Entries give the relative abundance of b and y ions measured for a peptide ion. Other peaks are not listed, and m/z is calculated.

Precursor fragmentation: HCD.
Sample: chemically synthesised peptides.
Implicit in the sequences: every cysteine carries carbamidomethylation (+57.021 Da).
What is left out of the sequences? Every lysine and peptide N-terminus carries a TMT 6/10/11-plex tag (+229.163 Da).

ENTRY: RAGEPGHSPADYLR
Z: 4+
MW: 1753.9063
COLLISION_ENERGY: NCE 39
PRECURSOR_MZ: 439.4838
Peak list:
175.119 ... 240 y1
193.639 ... 20 b1^2+
257.669 ... 30 b3^2+
288.203 ... 50 y2
312.173 ... 70 b7^3+
322.190 ... 300 b4^2+
341.184 ... 70 b8^3+
367.695 ... 130 y6^2+
370.716 ... 180 b5^2+
373.535 ... 20 b9^3+
386.271 ... 10 b1
399.227 ... 999 b6^2+
451.266 ... 340 y3
467.756 ... 150 b7^2+
511.272 ... 50 b8^2+
514.330 ... 10 b3
566.293 ... 200 y4
637.330 ... 290 y5
643.372 ... 70 b4
734.383 ... 180 y6
740.425 ... 10 b5
797.447 ... 90 b6
821.415 ... 30 y7

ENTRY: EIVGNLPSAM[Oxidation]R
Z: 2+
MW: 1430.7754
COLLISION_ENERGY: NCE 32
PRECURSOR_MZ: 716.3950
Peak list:
175.119 ... 360 y1
322.154 ... 10 y2
359.213 ... 869 b1
472.297 ... 659 b2
571.365 ... 529 b3
577.276 ... 110 y5
628.387 ... 200 b4
690.360 ... 40 y6
742.430 ... 929 b5
804.403 ... 20 y7
855.514 ... 999 b6
861.425 ... 170 y8
952.567 ... 20 b7
960.493 ... 130 y9
1039.599 ... 90 b8
1073.577 ... 90 y10
1110.636 ... 130 b9
1257.671 ... 40 b10

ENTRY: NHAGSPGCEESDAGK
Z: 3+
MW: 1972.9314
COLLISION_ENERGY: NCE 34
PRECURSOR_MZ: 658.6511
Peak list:
344.213 ... 120 b1
348.685 ... 170 b5^2+
376.276 ... 190 y1
425.722 ... 130 b7^2+
433.297 ... 999 y2
481.272 ... 180 b2
504.334 ... 839 y3
505.737 ... 330 b8^2+
552.309 ... 220 b3
570.259 ... 759 b9^2+
609.331 ... 290 b4
619.361 ... 689 y4
634.780 ... 579 b10^2+
639.795 ... 480 y10^2+
696.363 ... 999 b5
706.393 ... 919 y5
735.810 ... 509 b12^2+
835.436 ... 410 y6
850.437 ... 100 b7
964.478 ... 150 y7
1181.531 ... 100 y9

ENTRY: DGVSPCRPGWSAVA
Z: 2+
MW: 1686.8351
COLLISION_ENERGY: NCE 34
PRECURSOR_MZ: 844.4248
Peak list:
189.123 ... 90 y2
345.197 ... 889 b1
402.219 ... 420 b2
501.287 ... 729 b3
588.319 ... 999 b4
671.332 ... 140 b10^2+
685.372 ... 40 b5
687.346 ... 200 y7
714.848 ... 250 b11^2+
750.367 ... 509 b12^2+
799.901 ... 440 b13^2+
843.447 ... 120 y8
1001.504 ... 130 b7
1100.531 ... 390 y10
1187.563 ... 340 y11
1286.631 ... 80 y12
1343.652 ... 669 y13

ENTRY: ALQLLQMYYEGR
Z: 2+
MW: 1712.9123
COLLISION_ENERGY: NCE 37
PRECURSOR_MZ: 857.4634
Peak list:
175.119 ... 370 y1
232.140 ... 759 y2
301.207 ... 999 b1
361.183 ... 70 y3
414.291 ... 579 b2
524.246 ... 190 y4
542.350 ... 939 b3
655.434 ... 789 b4
687.310 ... 170 y5
768.518 ... 519 b5
818.350 ... 200 y6
896.577 ... 539 b6
946.409 ... 280 y7
1027.617 ... 290 b7
1059.493 ... 390 y8
1172.577 ... 420 y9
1190.681 ... 150 b8
1300.635 ... 390 y10
1413.719 ... 380 y11
1539.808 ... 160 b11